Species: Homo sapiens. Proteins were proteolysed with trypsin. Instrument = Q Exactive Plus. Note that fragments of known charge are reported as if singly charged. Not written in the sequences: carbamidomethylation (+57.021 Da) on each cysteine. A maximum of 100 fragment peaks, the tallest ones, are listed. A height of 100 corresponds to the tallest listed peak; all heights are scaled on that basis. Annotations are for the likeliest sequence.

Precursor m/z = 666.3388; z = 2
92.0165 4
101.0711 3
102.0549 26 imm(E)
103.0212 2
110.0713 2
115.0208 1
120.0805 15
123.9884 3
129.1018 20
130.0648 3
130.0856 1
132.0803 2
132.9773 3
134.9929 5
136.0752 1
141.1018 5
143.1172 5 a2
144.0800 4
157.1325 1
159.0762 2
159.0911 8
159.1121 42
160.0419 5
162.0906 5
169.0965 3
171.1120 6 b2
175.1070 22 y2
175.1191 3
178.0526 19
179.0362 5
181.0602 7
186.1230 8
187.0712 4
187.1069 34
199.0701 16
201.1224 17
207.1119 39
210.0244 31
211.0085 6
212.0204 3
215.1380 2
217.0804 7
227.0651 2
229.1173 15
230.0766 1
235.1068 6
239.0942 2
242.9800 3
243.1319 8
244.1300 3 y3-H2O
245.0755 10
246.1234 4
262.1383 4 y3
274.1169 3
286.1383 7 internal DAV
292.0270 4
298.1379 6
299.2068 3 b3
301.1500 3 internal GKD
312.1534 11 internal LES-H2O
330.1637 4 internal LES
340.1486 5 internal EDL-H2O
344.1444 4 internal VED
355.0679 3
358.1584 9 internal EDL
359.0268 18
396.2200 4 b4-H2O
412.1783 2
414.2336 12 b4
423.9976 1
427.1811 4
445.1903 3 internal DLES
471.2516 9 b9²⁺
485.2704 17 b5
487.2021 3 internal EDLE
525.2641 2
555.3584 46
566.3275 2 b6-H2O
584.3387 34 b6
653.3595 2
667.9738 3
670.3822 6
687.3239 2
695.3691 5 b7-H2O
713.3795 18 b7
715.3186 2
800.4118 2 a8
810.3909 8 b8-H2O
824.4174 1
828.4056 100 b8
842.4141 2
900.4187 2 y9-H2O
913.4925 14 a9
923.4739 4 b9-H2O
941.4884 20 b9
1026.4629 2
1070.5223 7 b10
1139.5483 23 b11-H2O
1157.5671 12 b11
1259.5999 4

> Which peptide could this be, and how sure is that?
1) LGKDAVEDLESVG, probability 0.99